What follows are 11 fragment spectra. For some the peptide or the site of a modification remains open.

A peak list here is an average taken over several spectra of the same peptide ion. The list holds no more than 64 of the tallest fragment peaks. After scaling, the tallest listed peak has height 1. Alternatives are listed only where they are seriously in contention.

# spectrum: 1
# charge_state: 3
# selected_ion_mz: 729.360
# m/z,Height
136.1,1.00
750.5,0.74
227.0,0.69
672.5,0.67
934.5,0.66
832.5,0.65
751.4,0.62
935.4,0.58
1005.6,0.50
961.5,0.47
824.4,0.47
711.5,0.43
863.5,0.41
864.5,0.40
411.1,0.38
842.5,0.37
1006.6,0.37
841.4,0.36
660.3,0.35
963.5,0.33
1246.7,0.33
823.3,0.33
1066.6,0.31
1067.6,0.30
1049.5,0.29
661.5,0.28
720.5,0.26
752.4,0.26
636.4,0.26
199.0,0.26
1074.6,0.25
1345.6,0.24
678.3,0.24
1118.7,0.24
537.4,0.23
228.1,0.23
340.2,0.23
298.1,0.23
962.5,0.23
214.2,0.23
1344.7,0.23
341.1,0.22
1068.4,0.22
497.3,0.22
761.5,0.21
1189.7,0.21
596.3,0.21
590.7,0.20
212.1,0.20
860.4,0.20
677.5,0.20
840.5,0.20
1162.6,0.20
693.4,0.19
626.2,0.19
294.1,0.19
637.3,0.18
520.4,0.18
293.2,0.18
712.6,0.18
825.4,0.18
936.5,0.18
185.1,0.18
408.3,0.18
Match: QITGN(+0.98)YYPELAALN(+0.98)VENFK [98%]
Mods: deamidation on N5 and deamidation on N14; Explained intensity: 30%; Source protein: Outer membrane protein TolC (tolC, P02930); Protein positions: 206-224; Residues the ladder does not order: Q1-Y6, P8-L10, N17-K19
Matched peaks: {"136.1": "imm. Y", "214.2": "a2", "408.3": "y3", "497.3": "b5-H2O", "520.4": "y4-NH3", "537.4": "y4", "590.7": "b10++", "626.2": "b11++", "636.4": "y5", "660.3": "b6-H2O", "678.3": "b6", "751.4": "y6", "752.4": "y6 isotope", "824.4": "b7-NH3", "825.4": "b7-NH3 isotope", "841.4": "b7", "864.5": "y7", "1049.5": "b9-H2O", "1162.6": "b10-H2O"}

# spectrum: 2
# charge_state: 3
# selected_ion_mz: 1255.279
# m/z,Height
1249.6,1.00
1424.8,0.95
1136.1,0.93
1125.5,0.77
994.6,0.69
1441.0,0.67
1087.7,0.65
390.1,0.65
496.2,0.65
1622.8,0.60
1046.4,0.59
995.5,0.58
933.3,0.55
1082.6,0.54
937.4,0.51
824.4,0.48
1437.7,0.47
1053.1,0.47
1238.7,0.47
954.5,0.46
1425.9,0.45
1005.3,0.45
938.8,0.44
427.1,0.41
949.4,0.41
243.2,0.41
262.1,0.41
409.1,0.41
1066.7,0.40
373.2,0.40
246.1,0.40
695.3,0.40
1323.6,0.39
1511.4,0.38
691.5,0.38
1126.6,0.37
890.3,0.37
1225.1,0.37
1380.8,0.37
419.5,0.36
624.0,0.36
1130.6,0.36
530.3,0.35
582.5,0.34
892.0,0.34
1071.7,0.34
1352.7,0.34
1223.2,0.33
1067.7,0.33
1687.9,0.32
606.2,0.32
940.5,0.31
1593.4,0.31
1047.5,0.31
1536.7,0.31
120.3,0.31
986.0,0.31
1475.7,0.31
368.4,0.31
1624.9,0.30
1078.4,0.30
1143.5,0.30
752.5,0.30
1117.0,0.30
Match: QNFLQTDASIN(+0.98)HGNSGGALVNSLGELMGINTLSFDK [35%] or QNFLQTDASINHGNSGGALVN(+0.98)SLGELMGINTLSFDK [30%] or QNFLQTDASINHGN(+0.98)SGGALVNSLGELMGINTLSFDK [30%]
The peaks do not settle the modification site.
Source protein: Serine endoprotease DegS (degS, P0AEE3); Protein positions: 187-222
Matched peaks, assuming the first: {"120.3": "imm. F", "243.2": "b2", "262.1": "y2", "390.1": "b3", "409.1": "y3", "496.2": "y4", "824.4": "y7", "937.4": "y8", "994.6": "y9", "1125.5": "y10", "1126.6": "y10 isotope", "1238.7": "y11", "1249.6": "precursor-H2O+++", "1323.6": "y26++", "1424.8": "y13", "1425.9": "y13 isotope", "1624.9": "y15", "1687.9": "y33++"}

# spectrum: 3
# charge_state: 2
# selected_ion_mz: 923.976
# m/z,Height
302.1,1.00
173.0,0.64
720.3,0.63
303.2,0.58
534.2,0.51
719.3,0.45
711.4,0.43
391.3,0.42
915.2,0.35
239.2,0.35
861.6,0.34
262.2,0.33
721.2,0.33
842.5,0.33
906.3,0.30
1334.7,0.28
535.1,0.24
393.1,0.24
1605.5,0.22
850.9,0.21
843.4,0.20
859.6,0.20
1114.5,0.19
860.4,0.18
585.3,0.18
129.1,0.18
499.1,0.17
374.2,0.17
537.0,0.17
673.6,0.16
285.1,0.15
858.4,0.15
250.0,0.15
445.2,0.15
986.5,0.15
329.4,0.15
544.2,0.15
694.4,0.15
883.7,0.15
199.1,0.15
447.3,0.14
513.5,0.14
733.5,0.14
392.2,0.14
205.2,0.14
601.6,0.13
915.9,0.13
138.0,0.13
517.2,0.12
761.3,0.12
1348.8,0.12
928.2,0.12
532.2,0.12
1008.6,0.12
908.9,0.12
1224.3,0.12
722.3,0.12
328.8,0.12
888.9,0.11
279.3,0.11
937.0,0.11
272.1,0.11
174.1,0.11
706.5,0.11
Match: KLASLGYQFQPDSQHK [99%]
Mods: none; Explained intensity: 22%; Source protein: Fe(3+) dicitrate transport protein FecA (fecA, P13036); Protein positions: 371-386; Residues the ladder does not order: K1-L5, G6-Y7, P11-D12, S13-K16
Matched peaks: {"129.1": "y1-H2O", "285.1": "a3", "499.1": "y4", "513.5": "b5", "694.4": "y6-NH3", "711.4": "y6", "733.5": "b7", "850.9": "b15++ or y15-H2O++", "861.6": "b8", "915.2": "precursor-H2O++", "986.5": "y8", "1008.6": "b9", "1114.5": "y9", "1334.7": "y11", "1348.8": "b12"}

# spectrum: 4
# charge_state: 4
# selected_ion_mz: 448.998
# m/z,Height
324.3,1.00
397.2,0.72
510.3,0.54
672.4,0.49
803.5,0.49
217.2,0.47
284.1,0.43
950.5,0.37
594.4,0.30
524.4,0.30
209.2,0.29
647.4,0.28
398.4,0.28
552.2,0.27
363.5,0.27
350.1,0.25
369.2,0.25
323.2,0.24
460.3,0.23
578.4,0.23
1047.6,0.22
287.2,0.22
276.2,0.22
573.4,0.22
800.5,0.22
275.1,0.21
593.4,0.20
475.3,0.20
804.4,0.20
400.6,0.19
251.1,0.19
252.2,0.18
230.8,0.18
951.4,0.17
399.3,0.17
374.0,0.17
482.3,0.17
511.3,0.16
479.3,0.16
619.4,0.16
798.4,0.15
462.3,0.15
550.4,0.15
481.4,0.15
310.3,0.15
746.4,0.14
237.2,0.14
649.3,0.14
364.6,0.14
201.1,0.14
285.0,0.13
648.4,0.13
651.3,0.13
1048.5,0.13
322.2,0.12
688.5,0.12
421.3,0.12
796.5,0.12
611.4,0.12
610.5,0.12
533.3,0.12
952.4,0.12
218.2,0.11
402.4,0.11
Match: PADIIHVPFN(+0.98)DL(+6.02)HAVK [99%]
Mods: deamidation on N10 and a heavy SILAC label on L12; Explained intensity: 46%; Source protein: Acetylornithine/succinyldiaminopimelate aminotransferase (argD, P18335); Protein positions: 165-180; Residues the ladder does not order: P1-D3, L12-K16
Matched peaks: {"284.1": "b3", "287.2": "y5++", "324.3": "b6++", "369.2": "a4", "374.0": "b7++", "397.2": "b4", "402.4": "y7++", "482.3": "a5", "510.3": "b5", "511.3": "b5 isotope", "524.4": "y9++", "573.4": "y5", "619.4": "a6", "647.4": "b6", "648.4": "b6 isotope", "688.5": "y6", "746.4": "b7", "803.5": "y7", "804.4": "y7 isotope", "950.5": "y8", "951.4": "y8 isotope", "1047.6": "y9", "1048.5": "y9 isotope"}

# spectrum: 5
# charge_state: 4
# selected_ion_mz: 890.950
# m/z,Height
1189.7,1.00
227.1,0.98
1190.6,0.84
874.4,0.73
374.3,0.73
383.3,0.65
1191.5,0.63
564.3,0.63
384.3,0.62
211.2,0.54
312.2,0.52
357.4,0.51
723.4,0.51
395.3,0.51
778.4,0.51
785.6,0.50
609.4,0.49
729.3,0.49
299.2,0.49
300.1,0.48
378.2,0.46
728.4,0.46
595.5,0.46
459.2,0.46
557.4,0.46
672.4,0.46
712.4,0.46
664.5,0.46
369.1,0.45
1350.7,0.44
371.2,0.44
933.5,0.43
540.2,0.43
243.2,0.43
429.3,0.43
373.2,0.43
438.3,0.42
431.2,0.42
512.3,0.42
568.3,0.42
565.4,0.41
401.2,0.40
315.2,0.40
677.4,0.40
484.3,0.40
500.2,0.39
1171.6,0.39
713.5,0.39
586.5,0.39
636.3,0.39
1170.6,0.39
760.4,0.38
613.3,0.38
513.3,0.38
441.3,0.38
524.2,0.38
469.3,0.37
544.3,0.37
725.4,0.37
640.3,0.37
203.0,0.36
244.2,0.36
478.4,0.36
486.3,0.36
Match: ASQN(+0.98)AIEAFGPLLPEFLGGSADLAPSN(+0.98)LTLWSGSK [60%]
Matched peaks: {"378.2": "y4", "564.3": "y5", "677.4": "y6", "778.4": "y7", "933.5": "b9"}

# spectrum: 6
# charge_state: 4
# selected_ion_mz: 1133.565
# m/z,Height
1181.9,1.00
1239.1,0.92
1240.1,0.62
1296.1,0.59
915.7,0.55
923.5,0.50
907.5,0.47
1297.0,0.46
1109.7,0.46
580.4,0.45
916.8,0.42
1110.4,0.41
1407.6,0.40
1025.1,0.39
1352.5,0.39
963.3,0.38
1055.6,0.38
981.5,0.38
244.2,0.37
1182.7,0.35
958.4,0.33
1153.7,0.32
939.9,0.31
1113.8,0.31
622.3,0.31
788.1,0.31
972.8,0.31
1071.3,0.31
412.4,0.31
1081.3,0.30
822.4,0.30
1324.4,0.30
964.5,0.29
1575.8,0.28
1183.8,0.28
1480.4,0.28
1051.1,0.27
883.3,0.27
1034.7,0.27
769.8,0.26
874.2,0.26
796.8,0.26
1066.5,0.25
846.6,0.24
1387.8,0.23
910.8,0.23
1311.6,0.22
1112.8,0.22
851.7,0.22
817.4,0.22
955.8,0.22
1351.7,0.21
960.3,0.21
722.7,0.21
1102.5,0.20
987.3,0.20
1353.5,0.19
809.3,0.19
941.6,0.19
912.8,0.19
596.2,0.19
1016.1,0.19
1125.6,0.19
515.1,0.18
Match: QSNGLHGDYDVESGLQQLLDGSGLQVKPLGNN(+0.98)SWTLEPAPAPK [55%] or QSNGLHGDYDVESGLQQLLDGSGLQVKPLGN(+0.98)NSWTLEPAPAPK [30%] or QSN(+0.98)GLHGDYDVESGLQQLLDGSGLQVKPLGNNSWTLEPAPAPK [10%]
The peaks do not settle the modification site.
Source protein: Fe(3+) dicitrate transport protein FecA (fecA, P13036); Protein positions: 69-111
Matched peaks, assuming the first: {"244.2": "y2", "412.4": "y4", "580.4": "y6", "809.3": "b8", "822.4": "y8", "923.5": "y9", "987.3": "y28+++", "1025.1": "y29+++", "1081.3": "y20++", "1109.7": "y10 or y21++", "1112.8": "b32+++", "1113.8": "b21++", "1181.9": "y23++", "1239.1": "y24++", "1296.1": "y25++", "1311.6": "y12", "1352.5": "y26++", "1480.4": "y28++"}

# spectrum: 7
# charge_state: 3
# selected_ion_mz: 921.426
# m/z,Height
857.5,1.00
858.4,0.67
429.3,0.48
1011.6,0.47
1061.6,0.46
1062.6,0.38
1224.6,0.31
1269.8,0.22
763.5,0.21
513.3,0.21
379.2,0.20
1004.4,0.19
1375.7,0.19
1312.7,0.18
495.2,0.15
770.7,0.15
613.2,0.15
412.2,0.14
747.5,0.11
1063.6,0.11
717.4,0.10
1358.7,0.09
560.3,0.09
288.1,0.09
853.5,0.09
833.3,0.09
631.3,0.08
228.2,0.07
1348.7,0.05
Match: FPAFTGELPN(+0.98)GDQYYGFPAENDALK [90%]
Mods: deamidation on N10; Explained intensity: 59%; Source protein: N-methyl-L-tryptophan oxidase (solA, P40874); Protein positions: 235-259; Residues the ladder does not order: F1-Q13, P18-E20, N21-K25
Matched peaks: {"228.2": "b2-NH3", "288.1": "a3", "429.3": "y8++ or y4-NH3", "560.3": "y5", "857.5": "y8", "858.4": "y8 isotope", "1004.4": "y9", "1061.6": "y10", "1062.6": "y10 isotope", "1224.6": "y11", "1375.7": "b13"}

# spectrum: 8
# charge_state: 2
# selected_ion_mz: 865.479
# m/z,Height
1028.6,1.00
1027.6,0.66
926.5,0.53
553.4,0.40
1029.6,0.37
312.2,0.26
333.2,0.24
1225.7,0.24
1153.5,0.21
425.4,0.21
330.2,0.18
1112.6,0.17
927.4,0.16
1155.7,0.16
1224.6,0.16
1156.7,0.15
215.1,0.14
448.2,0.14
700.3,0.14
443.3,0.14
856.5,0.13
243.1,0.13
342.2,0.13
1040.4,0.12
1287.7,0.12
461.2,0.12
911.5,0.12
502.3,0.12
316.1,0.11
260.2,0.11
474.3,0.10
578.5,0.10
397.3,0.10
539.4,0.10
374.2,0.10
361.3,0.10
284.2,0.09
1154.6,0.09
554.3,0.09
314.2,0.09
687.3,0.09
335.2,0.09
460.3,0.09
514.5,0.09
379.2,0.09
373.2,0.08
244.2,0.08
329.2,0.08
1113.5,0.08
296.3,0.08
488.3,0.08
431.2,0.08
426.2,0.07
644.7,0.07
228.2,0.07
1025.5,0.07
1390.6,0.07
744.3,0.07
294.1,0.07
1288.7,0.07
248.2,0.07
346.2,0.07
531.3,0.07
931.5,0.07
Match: EISLMKPGSLLIN(+0.98)ASR [99%]
Mods: deamidation on N13; Explained intensity: 44%; Source protein: D-3-phosphoglycerate dehydrogenase (serA, P0A9T0); Protein positions: 225-240; Residues the ladder does not order: E1-I2, G8-I12, A14-R16
Matched peaks: {"215.1": "a2", "243.1": "b2", "312.2": "b3-H2O", "316.1": "y3-NH3", "330.2": "b3", "333.2": "y3", "425.4": "b4-H2O", "431.2": "y4-NH3", "443.3": "b4", "448.2": "y4", "644.7": "y12++", "744.3": "y14++", "926.5": "b9-NH3", "927.4": "b9-NH3 isotope", "931.5": "y9", "1028.6": "y10", "1029.6": "y10 isotope", "1156.7": "y11", "1287.7": "y12", "1288.7": "y12 isotope"}

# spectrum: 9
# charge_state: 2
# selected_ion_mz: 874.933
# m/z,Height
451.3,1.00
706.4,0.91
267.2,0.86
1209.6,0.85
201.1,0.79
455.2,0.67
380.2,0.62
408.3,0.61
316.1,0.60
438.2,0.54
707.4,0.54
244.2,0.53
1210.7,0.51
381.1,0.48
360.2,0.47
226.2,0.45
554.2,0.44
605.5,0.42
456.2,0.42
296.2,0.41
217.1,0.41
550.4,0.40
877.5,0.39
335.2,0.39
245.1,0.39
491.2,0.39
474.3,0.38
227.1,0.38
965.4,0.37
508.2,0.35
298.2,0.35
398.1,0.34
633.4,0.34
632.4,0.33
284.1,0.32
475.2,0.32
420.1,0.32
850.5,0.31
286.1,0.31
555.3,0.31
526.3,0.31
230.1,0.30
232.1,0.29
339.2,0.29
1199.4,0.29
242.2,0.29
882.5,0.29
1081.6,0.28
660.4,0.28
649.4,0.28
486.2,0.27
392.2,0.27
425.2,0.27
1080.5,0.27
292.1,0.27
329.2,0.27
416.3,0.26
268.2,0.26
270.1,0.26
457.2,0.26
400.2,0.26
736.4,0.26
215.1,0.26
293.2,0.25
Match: Q(-17.03)LAEDPFN(+0.98)NWVAL(+6.02)NK [95%]
Mods: cyclisation to pyroglutamate on Q1, deamidation on N8 and a heavy SILAC label on L13; Explained intensity: 22%; Source protein: Small ribosomal subunit protein bS1 (rpsA, P0AG67); Protein positions: 435-449; Residues the ladder does not order: Q1-A3, P6-F7, L13-K15
Matched peaks: {"296.2": "b3", "380.2": "y3", "425.2": "b4", "451.3": "y4", "550.4": "y5", "605.5": "y10++", "736.4": "y6", "850.5": "y7", "965.4": "y8", "1199.4": "b10", "1209.6": "y10", "1210.7": "y10 isotope"}

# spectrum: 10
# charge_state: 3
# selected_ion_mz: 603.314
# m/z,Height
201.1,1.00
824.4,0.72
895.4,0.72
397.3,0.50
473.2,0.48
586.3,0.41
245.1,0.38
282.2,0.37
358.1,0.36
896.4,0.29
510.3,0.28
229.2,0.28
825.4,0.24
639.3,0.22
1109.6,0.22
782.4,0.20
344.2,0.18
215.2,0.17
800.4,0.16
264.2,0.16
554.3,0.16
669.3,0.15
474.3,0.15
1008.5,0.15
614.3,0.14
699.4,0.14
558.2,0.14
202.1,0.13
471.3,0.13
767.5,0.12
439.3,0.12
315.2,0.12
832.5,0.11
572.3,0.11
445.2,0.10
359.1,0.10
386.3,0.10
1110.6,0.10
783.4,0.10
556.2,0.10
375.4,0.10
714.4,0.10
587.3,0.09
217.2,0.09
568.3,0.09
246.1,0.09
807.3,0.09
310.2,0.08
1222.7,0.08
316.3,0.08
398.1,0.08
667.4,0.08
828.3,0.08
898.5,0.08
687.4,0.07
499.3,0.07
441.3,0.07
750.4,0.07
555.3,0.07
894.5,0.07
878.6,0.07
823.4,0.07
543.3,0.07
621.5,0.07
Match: DLDEIITIAGQEL(+6.02)N(+0.98)EK [99%]
Mods: a heavy SILAC label on L13 and deamidation on N14; Explained intensity: 58%; Source protein: Pantothenate synthetase (panC, P31663); Protein positions: 221-236; Residues the ladder does not order: D1-L2, L13-K16
Matched peaks: {"201.1": "a2", "229.2": "b2", "344.2": "b3", "439.3": "y8-H2O++", "445.2": "a4", "473.2": "b4", "474.3": "b4 isotope", "510.3": "y4", "568.3": "b5-H2O", "586.3": "b5", "587.3": "b5 isotope", "639.3": "y5", "699.4": "b6", "750.4": "y6-NH3", "767.5": "y6", "782.4": "b7-H2O", "783.4": "b7-H2O isotope", "800.4": "b7", "807.3": "y7-NH3", "824.4": "y7", "825.4": "y7 isotope", "895.4": "y8", "896.4": "y8 isotope", "1008.5": "y9", "1109.6": "y10", "1110.6": "y10 isotope", "1222.7": "y11"}

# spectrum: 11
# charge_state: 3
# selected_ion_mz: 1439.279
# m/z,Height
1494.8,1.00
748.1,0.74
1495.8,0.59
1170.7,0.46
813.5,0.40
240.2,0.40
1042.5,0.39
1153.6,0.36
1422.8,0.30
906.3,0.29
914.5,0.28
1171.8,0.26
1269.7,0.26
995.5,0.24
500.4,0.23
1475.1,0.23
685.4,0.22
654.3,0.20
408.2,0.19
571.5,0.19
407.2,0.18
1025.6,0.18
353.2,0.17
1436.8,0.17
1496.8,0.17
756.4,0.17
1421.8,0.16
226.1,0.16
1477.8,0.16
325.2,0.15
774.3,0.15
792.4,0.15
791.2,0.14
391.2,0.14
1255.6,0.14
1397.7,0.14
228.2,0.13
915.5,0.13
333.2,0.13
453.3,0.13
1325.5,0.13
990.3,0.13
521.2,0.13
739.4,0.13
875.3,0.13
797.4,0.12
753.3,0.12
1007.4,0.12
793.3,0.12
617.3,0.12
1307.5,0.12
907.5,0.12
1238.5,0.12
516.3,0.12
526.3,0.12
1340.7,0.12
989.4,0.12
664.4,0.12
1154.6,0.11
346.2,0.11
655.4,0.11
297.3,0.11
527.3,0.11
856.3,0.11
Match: LNYQDYSYYSAPSC(+57.02)GNC(+57.02)DDTC(+57.02)ASEPGAVQQTGANAFL(+6.02)SK [90%]
Mods: carbamidomethylation on C14, carbamidomethylation on C17, carbamidomethylation on C21 and a heavy SILAC label on L37; Explained intensity: 56%; Source protein: Iron-sulfur cluster assembly protein SufB (sufB, P77522); Protein positions: 83-121; Residues the ladder does not order: L1-N2, Q4-Y6, S7-A11, P12-E24, L37-K39
Matched peaks: {"228.2": "b2", "353.2": "y3", "391.2": "b3", "500.4": "y4", "571.5": "y5", "617.3": "b5-NH3", "685.4": "y6", "739.4": "y7-NH3", "748.1": "y15++", "756.4": "y7", "797.4": "b6", "813.5": "y8", "914.5": "y9", "915.5": "y9 isotope", "1025.6": "y10-NH3", "1042.5": "y10", "1153.6": "y11-NH3", "1154.6": "y11-NH3 isotope", "1170.7": "y11", "1171.8": "y11 isotope", "1269.7": "y12", "1340.7": "y13", "1397.7": "y14", "1475.1": "y28++", "1477.8": "y15-NH3", "1494.8": "y15", "1495.8": "y15 isotope"}

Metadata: Sample species: Escherichia coli. Fragment ions were generated by HCD. MS2 resolution: low (0.5 m/z tolerance).